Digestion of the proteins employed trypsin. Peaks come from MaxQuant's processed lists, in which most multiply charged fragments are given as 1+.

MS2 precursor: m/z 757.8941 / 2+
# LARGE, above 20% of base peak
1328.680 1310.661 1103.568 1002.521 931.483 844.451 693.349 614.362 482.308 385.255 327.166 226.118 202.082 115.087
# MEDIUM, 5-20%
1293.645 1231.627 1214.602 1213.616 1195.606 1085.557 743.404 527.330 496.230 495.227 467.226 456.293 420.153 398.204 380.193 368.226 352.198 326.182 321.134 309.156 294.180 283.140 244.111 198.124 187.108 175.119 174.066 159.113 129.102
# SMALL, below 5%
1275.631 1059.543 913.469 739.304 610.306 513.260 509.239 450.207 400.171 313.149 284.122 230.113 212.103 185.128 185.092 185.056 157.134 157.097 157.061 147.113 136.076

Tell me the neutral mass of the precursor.
The value is 1513.774 Da, the product of (m/z − 1.00728) and 2.

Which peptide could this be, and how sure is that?
VSPQTASTESAAPIR - 99%

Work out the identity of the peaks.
[(157.097, "internal SP-28"), (159.113, "a2"), (175.119, "y1"), (185.092, "internal SP"), (187.108, "b2"), (198.124, "internal PQ-28"), (212.103, "internal QT-18"), (226.118, "internal PQ"), (230.113, "internal QT"), (309.156, "internal PQT-18"), (313.149, "internal SPQ"), (327.166, "internal PQT"), (368.226, "y3-17"), (385.255, "y3"), (398.204, "internal PQTA"), (456.293, "y4"), (527.330, "y5"), (614.362, "y6"), (743.404, "y7"), (844.451, "y8"), (913.469, "y9-18"), (931.483, "y9"), (1002.521, "y10"), (1085.557, "y11-18"), (1103.568, "y11"), (1213.616, "y12-18"), (1214.602, "y12-17"), (1231.627, "y12"), (1310.661, "y13-18"), (1328.680, "y13")]

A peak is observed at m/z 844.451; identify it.
For m/z 844.451, the assignment is y8: the last 8 residues (TESAAPIR), charge 1+.